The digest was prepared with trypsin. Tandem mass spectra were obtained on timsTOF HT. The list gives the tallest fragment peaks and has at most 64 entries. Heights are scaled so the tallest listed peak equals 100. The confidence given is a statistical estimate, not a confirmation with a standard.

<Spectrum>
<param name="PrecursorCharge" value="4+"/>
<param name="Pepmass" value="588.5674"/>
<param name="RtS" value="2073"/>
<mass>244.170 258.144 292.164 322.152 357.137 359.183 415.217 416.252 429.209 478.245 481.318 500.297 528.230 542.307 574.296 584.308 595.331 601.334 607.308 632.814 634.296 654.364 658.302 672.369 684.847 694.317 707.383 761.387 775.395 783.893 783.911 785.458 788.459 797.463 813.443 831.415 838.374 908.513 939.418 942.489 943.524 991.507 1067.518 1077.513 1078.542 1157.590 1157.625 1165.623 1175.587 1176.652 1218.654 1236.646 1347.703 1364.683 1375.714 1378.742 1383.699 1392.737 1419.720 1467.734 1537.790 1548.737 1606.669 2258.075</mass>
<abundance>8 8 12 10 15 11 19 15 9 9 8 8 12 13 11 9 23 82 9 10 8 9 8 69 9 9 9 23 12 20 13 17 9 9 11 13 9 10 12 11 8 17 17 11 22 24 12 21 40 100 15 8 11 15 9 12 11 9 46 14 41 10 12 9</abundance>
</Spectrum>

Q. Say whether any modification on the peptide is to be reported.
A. No, there is none to report.

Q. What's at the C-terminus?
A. Lysine [K].

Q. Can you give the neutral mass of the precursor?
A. 2350.240 Da, which is the difference m/z − 1.00728 multiplied by 4.

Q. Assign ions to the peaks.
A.
244.17  y2
416.25  y4
601.33  y6
672.37  y7
785.46  y8
478.25  b3
694.32  b5
838.37  b7
939.42  b8
1067.52  b9
1419.72  b13
783.89  b14++
584.31  b16+++
292.16  y6-H2O++
654.36  y7-H2O
775.40  b14-NH3++
322.15  a2

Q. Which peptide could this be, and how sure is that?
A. WYKESGSTKPVVGFIAGQTAPK - secure, 99%

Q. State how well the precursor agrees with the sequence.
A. We calculate m/z 588.5653, so the error is +3.6 ppm.